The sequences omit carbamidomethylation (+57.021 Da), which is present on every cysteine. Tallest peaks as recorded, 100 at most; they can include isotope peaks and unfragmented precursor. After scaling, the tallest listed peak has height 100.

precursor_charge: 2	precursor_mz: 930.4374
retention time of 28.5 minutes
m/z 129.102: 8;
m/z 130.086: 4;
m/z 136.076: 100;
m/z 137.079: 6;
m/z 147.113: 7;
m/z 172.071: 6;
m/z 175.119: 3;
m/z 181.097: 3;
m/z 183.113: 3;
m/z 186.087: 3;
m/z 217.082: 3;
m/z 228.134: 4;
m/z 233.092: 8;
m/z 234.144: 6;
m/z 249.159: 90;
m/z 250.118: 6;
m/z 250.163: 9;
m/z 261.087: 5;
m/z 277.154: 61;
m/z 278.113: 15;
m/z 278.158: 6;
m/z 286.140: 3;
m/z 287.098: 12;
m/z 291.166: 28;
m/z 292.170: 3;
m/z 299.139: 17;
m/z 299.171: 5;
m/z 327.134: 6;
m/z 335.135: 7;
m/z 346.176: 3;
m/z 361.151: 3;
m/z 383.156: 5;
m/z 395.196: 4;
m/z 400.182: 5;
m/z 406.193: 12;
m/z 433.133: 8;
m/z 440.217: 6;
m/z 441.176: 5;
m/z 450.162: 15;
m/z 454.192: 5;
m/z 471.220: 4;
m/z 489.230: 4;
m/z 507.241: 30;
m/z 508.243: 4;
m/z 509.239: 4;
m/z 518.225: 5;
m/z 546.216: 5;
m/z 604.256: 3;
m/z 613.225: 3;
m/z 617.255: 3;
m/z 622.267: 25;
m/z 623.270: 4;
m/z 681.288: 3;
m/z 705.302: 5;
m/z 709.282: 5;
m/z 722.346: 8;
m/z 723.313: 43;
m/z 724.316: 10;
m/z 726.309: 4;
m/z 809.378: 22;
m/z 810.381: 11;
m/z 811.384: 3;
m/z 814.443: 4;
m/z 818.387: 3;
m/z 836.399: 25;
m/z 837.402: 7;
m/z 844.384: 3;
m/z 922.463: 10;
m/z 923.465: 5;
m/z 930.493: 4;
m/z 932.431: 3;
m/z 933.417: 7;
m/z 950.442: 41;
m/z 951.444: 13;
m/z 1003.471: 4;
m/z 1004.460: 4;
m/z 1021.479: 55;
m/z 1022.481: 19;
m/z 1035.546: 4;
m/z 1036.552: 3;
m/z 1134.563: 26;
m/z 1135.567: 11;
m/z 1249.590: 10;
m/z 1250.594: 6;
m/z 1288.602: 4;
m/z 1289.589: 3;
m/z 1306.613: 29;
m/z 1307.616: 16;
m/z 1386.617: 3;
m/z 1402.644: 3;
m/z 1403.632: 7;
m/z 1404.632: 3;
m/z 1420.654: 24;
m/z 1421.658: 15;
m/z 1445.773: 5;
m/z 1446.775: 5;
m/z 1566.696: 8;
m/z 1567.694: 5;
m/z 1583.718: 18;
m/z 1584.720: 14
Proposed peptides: {"IYYNGDLANLTDTDGSK": "99%"}
Monoisotopic mass: 1858.8585 Da | Error: +0.9 ppm | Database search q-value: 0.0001 | Neutral mass: 1858.860 Da
Fragment matches: y1-H2O = 129.102 | y1-NH3 = 130.086 | imm. Y = 136.076 | imm. Y isotope = 137.079 | y1 = 147.113 | int(NG) = 172.071 | int(AN) = 186.087 | int(TD) = 217.082 | int(NL) = 228.134 | y2 = 234.144 | a2 = 249.159 | int(YN-CO) = 250.118 | a2 isotope = 250.163 | b2 = 277.154 | int(YN) = 278.113 | b2 isotope = 278.158 | int(GDL) = 286.140 | int(NGD) = 287.098 | y3 = 291.166 | y3 isotope = 292.170 | int(YY-CO) = 299.139 | int(LAN) = 299.171 | int(YY) = 327.134 | int(YNG) = 335.135 | int(NGDL) = 400.182 | y4 = 406.193 | b3 = 440.217 | int(YYN) = 441.176 | int(YNGD) = 450.162 | y5-H2O = 489.230 | y5 = 507.241 | y5 isotope = 508.243 | y6-H2O = 604.256 | y6 = 622.267 | y6 isotope = 623.270 | y7-H2O = 705.302 | b6-NH3 = 709.282 | y7 = 723.313 | y7 isotope = 724.316 | b6 = 726.309 | y8-H2O = 818.387 | y8 = 836.399 | y8 isotope = 837.402 | y9-H2O = 932.431 | y9-NH3 = 933.417 | y9 = 950.442 | y9 isotope = 951.444 | y10-H2O = 1003.471 | y10-NH3 = 1004.460 | y10 = 1021.479 | y10 isotope = 1022.481 | y11 = 1134.563 | y11 isotope = 1135.567 | y12 = 1249.590 | y12 isotope = 1250.594 | y13-H2O = 1288.602 | y13-NH3 = 1289.589 | y13 = 1306.613 | y13 isotope = 1307.616 | y14-H2O = 1402.644 | y14-NH3 = 1403.632 | y14-NH3 isotope = 1404.632 | y14 = 1420.654 | y14 isotope = 1421.658 | y15-NH3 = 1566.696 | y15-NH3 isotope = 1567.694 | y15 = 1583.718 | y15 isotope = 1584.720

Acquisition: The sample: organism: SEM1b microbial consortium (Ruminiclostridium thermocellum, Coprothermobacter proteolyticus, Methanothermobacter thermautotrophicus and others); material: cells from culture; medium: spruce cellulose medium; time: 13 h. Proteins were digested with trypsin. Data were collected with HCD fragmentation on Q Exactive.